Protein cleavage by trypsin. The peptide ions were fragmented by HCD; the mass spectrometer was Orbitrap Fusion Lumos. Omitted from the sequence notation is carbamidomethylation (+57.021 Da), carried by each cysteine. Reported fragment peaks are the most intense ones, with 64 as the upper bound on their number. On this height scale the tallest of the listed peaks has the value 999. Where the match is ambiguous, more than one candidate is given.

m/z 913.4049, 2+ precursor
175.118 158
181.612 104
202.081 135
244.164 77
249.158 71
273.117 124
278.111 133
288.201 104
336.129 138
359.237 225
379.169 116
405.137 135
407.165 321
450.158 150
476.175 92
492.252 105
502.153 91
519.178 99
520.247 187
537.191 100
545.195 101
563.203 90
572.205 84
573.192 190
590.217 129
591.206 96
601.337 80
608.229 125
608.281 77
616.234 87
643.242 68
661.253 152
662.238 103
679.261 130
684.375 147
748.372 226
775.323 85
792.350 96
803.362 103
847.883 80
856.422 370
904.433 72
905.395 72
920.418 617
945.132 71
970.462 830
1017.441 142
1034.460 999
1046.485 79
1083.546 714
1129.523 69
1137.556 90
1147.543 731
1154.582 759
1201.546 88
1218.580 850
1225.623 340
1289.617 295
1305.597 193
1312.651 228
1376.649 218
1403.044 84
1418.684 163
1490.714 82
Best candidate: N[Deamidated]GYNSAALNGDM[Oxidation]NQALR, probability 0.95
Calculated mass: 1824.8061 Da
Precursor mass error: -5.9 ppm
Intensity explained: 75%
Backbone bonds with an ion: 11 of 16
Residues the ladder does not order: N1-N4, G10-D11, N13-Q14
Marked peaks:
mz,ion
175.12,y1+
288.20,y2+
359.24,y3+
601.34,y5+
748.37,y6+
920.42,y8+
1034.46,y9+
1147.54,y10+
1218.58,y11+
1289.62,y12+
1376.65,y13+
450.16,b4+
537.19,b5+
608.23,b6+
679.26,b7+
792.35,b8+
684.38,y6-CH4SO+
856.42,y8-CH4SO+
970.46,y9-CH4SO+
1017.44,y9-NH3+
1083.55,y10-CH4SO+
1129.52,y10-H2O+
1154.58,y11-CH4SO+
1201.55,y11-NH3+
1225.62,y12-CH4SO+
1312.65,y13-CH4SO+
519.18,b5-H2O+
590.22,b6-H2O+
591.21,b6-NH3+
661.25,b7-H2O+
662.24,b7-NH3+
775.32,b8-NH3+
202.08,internal NS
273.12,internal NSA
278.11,internal YN